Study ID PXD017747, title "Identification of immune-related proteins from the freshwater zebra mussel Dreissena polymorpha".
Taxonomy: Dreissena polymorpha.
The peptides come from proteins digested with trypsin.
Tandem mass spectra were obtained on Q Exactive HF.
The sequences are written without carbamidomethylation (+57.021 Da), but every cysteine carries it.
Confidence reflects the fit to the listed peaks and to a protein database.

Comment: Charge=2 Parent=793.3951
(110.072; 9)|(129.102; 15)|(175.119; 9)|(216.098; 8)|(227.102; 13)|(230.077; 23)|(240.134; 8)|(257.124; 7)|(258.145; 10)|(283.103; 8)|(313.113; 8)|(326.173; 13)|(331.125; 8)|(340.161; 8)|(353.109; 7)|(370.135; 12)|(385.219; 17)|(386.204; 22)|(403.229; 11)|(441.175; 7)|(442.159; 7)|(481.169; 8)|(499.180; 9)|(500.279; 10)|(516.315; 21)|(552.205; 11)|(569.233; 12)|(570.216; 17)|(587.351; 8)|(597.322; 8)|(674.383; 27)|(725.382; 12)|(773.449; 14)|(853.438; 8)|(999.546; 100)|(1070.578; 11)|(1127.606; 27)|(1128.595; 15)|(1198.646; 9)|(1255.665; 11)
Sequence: DNTGAGAPEVSALQQK [0.99]
Precursor mass error: +0.8 ppm
Intensity explained: 82%
Assignments: 403.229: y3+ | 516.315: y4+ | 587.351: y5+ | 674.383: y6+ | 773.449: y7+ | 999.546: y9+ | 500.279: y9++ | 1070.578: y10+ | 1127.606: y11+ | 1198.646: y12+ | 1255.665: y13+ | 230.077: b2+ | 331.125: b3+ | 129.102: y1-H2O+ | 258.145: y2-NH3+ | 385.219: y3-H2O+ | 386.204: y3-NH3+ | 313.113: b3-H2O+ | 370.135: b4-H2O+ | 441.175: b5-H2O+ | 442.159: b5-NH3+ | 499.180: b6-NH3+ | 569.233: b7-H2O+ | 570.216: b7-NH3+ | 216.098: int. NT | 227.102: int. PE | 257.124: int. QQ | 326.173: int. PEV | 597.322: int. PEVSAL